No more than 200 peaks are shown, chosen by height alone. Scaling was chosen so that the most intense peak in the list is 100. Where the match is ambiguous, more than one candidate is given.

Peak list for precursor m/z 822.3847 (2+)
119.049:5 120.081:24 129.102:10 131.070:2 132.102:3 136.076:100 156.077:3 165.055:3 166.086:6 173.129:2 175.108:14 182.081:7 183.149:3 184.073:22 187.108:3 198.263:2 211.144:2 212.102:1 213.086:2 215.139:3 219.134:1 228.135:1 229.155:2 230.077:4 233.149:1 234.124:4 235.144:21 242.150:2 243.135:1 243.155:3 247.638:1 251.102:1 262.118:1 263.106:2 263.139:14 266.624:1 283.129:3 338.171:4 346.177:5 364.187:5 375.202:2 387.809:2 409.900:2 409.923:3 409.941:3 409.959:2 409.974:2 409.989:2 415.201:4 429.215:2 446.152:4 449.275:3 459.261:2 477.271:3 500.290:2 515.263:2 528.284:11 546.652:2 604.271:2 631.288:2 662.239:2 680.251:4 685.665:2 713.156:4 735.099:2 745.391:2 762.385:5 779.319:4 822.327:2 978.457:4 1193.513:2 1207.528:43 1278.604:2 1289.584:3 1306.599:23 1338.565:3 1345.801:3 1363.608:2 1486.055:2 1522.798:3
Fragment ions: 175.108 -> y2 +VG | 338.171 -> y3 +Y | 211.144 -> b2 +IP | 429.215 -> b4 +SM | 528.284 -> b5 +V | 762.385 -> b7 +SF | 978.457 -> b9 +TD | 1207.528 -> b11 +ND | 1306.599 -> b12 +V | 183.149 -> a2 | 500.290 -> a5 | 1278.604 -> a12 | 187.108 -> internal VS | 230.077 -> internal DN | 235.144 -> internal VY-CO | 263.139 -> internal VY | 415.201 -> internal PSMV | 446.152 -> internal TDND | 120.081 -> imm(F) | 136.076 -> imm(Y)
Rank 1: IPSMVSFTDNDVYVG
Est. probability: 0.99
Mods: none
Formula: C73H110N16O25S
Monoisotopic mass: 1642.7549 Da
Precursor error: -0.0 ppm
Share of listed intensity explained: 61%
Source protein: Heat shock 70 kDa protein 13 (HSPA13, P48723)
Residues: 67-81
Taxon: Homo sapiens
Residues whose order the peaks leave open: I1-P2, S3-M4, S6-F7, T8-D9, N10-D11, V14-G15

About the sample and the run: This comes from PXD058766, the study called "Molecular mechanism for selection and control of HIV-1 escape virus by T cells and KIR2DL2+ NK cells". The study covers Homo sapiens and Human immunodeficiency virus 1. Sample details: strain: CD4.221-C*12:02; material: B lymphoblastoid cells; treatment: HIV-1 NL4-3 PolV472A infection; genotype: virus Pol V472A mutant; time: 3 days post infection; extract: HLA class I peptides (W6/32 immunoprecipitation); fraction: even fraction pool. These are peptides measured without any protease digest. Spectra were acquired on Q Exactive HF.